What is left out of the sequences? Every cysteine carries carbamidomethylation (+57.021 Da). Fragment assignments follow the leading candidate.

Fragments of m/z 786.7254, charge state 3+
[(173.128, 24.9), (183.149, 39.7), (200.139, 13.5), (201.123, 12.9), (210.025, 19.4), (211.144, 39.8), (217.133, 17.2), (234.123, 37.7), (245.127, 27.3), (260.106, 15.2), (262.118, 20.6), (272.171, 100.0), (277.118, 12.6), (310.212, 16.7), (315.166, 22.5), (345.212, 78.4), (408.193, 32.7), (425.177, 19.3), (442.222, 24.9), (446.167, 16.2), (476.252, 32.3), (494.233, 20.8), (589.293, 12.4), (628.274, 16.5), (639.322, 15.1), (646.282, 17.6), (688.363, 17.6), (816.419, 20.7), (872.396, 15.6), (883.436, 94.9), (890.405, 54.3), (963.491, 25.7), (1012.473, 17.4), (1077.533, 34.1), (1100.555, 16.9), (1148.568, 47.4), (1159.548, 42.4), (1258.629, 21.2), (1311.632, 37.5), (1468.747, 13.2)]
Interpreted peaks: 345.21 = y3, 476.25 = y4, 639.32 = y5, 883.44 = y7, 442.22 = y7^2, 1012.47 = y8, 1159.55 = y9, 1468.75 = y12, 260.11 = b2, 646.28 = b6, 890.41 = b8, 628.27 = b6-H2O, 872.40 = b8-H2O, 183.15 = int PL-CO, 211.14 = int PL, 217.13 = int PF-CO, 245.13 = int PF, 277.12 = int FE, 310.21 = int PLV, 408.19 = int PFY, 446.17 = int CGLD
Leading candidate: VCGLDTPFPLVFEPFYMPTK
Posterior probability: 99%
Modified residues: only the fixed ones | Mass error: +2.9 ppm | Share of listed intensity explained: 55% | Measured neutral mass: 2357.154 Da | Stretches of unproven order: V1-C2, G3-T6, P7-F8, P9-V11, P14-F15, P18-K20

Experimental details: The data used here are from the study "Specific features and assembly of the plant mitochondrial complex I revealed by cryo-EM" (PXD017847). The specimen is from Brassica oleracea var. botrytis. Recorded on Q Exactive.